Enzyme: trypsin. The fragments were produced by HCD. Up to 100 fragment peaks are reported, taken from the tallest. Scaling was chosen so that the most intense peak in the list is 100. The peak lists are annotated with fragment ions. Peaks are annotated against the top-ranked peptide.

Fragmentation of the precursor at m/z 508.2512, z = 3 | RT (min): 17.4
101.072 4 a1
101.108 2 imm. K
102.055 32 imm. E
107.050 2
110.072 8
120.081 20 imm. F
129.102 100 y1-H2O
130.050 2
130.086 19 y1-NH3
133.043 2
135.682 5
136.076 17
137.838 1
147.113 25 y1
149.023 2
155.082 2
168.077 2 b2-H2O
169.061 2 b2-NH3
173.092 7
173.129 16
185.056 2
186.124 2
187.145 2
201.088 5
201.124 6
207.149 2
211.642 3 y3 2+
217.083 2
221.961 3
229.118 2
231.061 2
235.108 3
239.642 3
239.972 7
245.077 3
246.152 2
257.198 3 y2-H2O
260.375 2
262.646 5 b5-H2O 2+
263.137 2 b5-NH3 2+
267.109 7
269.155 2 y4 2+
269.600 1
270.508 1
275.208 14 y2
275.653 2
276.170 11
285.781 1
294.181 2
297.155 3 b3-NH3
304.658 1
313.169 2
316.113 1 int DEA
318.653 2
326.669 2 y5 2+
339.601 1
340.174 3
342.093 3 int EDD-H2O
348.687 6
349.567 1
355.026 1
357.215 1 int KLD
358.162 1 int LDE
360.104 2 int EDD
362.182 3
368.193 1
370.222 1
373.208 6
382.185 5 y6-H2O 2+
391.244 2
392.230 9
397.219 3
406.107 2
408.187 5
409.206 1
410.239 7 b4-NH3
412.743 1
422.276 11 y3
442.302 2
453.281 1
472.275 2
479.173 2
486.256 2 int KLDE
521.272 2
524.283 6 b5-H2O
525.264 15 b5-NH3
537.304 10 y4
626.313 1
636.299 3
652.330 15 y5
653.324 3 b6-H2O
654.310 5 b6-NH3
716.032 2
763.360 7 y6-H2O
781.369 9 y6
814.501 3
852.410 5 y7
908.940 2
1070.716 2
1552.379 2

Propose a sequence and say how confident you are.
QGKLDEAEDDFKK
Chance of being right: 99%

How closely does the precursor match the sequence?
Expected m/z 508.2510; deviation +0.4 ppm.

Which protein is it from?
DnaJ homolog subfamily C member 3 (Dnajc3, Q91YW3), residues 118 to 130.